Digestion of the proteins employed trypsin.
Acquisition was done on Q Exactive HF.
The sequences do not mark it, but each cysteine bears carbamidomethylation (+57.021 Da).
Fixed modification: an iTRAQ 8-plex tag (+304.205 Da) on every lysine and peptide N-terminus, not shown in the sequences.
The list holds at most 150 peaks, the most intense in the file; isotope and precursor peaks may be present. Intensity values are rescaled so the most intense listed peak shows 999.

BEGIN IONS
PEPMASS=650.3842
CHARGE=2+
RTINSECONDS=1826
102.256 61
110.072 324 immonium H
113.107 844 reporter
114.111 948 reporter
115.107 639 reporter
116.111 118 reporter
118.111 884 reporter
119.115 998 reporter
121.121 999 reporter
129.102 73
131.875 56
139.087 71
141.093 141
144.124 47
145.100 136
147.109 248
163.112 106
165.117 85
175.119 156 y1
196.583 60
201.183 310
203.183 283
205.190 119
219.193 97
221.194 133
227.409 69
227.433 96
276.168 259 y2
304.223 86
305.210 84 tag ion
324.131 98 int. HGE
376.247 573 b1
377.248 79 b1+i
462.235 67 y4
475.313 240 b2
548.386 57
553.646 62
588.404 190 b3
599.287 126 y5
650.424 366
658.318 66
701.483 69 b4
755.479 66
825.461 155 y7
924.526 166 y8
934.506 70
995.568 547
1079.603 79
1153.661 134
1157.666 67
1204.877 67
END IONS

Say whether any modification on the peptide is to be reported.
No, none.

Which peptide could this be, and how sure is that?
AVLLHGETR (99%)

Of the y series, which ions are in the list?
y1, y2, y4, y5, y7 and y8.